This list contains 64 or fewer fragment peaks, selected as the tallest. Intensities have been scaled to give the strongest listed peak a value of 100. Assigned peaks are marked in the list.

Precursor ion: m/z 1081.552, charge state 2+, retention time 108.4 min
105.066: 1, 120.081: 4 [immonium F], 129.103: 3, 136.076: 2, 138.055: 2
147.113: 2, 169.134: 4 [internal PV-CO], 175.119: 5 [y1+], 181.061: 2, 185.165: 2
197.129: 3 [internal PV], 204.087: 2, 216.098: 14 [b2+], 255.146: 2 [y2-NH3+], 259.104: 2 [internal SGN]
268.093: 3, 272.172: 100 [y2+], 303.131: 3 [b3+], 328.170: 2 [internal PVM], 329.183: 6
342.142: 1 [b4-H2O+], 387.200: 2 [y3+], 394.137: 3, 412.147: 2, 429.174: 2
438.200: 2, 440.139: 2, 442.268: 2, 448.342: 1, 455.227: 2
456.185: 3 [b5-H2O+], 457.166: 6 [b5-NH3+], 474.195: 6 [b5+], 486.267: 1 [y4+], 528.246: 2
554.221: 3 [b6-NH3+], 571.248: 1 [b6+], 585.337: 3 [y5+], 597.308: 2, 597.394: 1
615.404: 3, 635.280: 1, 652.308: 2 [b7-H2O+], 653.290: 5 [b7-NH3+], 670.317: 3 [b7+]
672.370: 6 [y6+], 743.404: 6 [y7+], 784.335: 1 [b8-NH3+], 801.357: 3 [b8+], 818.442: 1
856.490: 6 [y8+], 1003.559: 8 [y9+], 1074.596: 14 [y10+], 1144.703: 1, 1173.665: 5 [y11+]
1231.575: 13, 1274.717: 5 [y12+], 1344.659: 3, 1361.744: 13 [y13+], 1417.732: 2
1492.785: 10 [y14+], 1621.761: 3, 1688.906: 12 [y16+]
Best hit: SQSGNPVMSTVAFLASVVDPR - 99%
Bonds covered: 18 of 20
Measured neutral mass: 2161.089 Da
Stretches of unproven order: S1-Q2, G4-N5

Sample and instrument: The sample originates from Homo sapiens. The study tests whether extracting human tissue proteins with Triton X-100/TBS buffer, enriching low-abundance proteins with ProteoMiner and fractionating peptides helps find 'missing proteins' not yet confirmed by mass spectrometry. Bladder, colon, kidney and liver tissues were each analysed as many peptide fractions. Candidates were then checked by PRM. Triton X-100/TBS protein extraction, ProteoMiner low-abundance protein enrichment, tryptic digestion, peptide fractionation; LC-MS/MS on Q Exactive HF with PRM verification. The sample: material: bladder tissue; method: LC-MS/MS, Q Exactive HF. The experiment used HCD for fragmentation.